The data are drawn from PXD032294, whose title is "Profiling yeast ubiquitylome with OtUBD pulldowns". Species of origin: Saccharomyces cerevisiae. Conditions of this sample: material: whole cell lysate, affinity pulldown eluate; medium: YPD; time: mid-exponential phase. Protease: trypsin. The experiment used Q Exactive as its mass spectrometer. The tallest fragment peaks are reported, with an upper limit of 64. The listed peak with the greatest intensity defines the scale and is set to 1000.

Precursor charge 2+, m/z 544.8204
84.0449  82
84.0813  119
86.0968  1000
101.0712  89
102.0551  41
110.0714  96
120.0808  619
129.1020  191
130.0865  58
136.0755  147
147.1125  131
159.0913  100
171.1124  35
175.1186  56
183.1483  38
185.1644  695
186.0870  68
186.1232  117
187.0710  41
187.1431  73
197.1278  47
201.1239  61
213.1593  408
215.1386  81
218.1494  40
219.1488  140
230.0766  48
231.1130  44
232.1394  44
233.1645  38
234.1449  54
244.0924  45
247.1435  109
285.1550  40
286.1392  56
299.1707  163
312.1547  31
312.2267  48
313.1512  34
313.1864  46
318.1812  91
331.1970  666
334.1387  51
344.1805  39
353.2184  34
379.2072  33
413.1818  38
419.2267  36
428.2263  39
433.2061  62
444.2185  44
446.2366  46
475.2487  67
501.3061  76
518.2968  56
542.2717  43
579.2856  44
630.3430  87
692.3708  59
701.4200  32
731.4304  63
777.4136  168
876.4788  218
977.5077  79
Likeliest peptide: VIVFEGIPSK
P(correct): 99%
Modified residues: none | Elemental formula: C52H85N11O14 | Calculated monoisotopic mass: 1087.6277 Da | Share of listed intensity explained: 68% | Cleavages seen: 7 of 9 | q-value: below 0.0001 | Protein match: Translation initiation factor RLI1 (RLI1, Q03195) | Residues: 538-547 | Species: Saccharomyces cerevisiae | Neutral mass: 1087.626 Da | Order taken from the database: V1-I2, G6-I7
What each peak is: immonium E-H2O at 84.0449; immonium K-NH3 at 84.0813; immonium L/I at 86.0968; immonium E at 102.0551; immonium F at 120.0808; y1-H2O at 129.1020; y1-NH3 at 130.0865; y1 at 147.1125; GI internal at 171.1124; a2 at 185.1644; EG internal at 187.0710; b2 at 213.1593; VF-CO internal at 219.1488; y2 at 234.1449; VF internal at 247.1435; b3 at 312.2267; y3-H2O at 313.1864; y3 at 331.1970; FEG internal at 334.1387; VFEG internal at 433.2061; y5 at 501.3061; y6 at 630.3430; y7 at 777.4136; y8 at 876.4788